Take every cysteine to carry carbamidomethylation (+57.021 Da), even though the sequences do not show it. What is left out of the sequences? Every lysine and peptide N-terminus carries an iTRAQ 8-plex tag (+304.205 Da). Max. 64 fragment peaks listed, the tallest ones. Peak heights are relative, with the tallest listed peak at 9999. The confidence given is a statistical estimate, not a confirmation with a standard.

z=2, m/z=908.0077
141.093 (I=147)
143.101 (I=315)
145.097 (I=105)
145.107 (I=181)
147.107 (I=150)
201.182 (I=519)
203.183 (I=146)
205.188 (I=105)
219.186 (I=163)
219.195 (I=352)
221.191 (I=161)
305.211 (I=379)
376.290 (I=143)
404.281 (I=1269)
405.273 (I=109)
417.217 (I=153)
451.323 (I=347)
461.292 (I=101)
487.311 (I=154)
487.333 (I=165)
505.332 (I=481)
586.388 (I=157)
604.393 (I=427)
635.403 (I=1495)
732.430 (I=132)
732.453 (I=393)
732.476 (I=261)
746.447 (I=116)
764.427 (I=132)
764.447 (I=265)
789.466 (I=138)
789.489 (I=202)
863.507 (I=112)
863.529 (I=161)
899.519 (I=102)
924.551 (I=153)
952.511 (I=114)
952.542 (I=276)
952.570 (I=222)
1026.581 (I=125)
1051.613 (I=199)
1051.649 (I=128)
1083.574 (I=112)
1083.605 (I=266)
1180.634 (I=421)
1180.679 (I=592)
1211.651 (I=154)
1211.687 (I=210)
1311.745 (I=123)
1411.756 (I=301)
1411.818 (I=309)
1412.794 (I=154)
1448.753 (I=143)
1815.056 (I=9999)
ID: VTVQGYVEPSK (99%)
PTMs: only the fixed ones; Formula: C68[13C]14H135N19[15N]2O24; Theoretical neutral mass: 1814.0399 Da; Precursor error: -21.5 ppm; Neutral mass: 1814.001 Da; Stretches of unproven order: P9-S10
Peak identities:
1815.056	precursor
635.403	y3
404.281	b1
505.332	b2
604.393	b3
1180.634	b8
732.453	b4
305.211	tag ion
451.323	y1
1411.756	y10
952.542	b6
1083.605	y7
764.447	y4
1051.613	b7
586.388	b3-H2O
487.311	b2-H2O
1211.651	y8
924.551	a6
376.290	a1
789.466	b5
1026.581	y6
746.447	y4-H2O
863.507	y5
899.519	precursor-NH3++

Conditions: The origin of the sample is Arachis hypogaea. The sample: run type: fraction series; material: shell; extract: high-pH reversed-phase peptide fraction; itraq channels: mixed treatment conditions. Enzyme used for proteolysis: trypsin. Spectra from TripleTOF 5600.